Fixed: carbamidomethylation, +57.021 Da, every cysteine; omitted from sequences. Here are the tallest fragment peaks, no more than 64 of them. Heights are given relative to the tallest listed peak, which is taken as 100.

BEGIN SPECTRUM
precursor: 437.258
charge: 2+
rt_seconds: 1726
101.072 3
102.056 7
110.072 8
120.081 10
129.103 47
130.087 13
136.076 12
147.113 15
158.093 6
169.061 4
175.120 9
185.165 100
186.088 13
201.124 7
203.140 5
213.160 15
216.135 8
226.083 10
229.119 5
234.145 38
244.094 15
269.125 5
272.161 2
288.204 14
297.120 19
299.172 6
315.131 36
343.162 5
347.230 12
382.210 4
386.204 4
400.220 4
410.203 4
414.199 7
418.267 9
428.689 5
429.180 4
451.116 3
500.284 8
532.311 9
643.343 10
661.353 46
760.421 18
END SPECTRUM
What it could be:
1. LVENALSK 0.99
PTMs: none; Calculated mass: 872.4967 Da; Intensity explained: 83%; Cleavages seen: 7 of 7
Fragment annotation: a2 (185.165) | y1-H2O (129.103) | y6 (661.353) | y2 (234.145) | internal-ENA (315.131) | internal-ENA-H2O (297.120) | y7 (760.421) | b2 (213.160) | internal-EN (244.094) | y1 (147.113) | y1-NH3 (130.087) | internal-NA (186.088) | y3 (347.230) | y6-H2O (643.343) | internal-EN-H2O (226.083) | y4 (418.267) | y5 (532.311) | y2-H2O (216.135) | internal-VENA (414.199) | y4-NH3²⁺ (201.124) | imm(E) (102.056) | internal-NA-CO (158.093) | internal-NAL (299.172) | internal-VE (229.119) | internal-VEN (343.162) | internal-NALS (386.204) | internal-ALS (272.161)

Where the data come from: Organism: Equus caballus. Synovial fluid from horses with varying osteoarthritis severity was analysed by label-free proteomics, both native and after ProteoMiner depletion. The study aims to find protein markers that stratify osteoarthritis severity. Proteins were subjected to digestion with trypsin. The mass spectrometer was Q Exactive.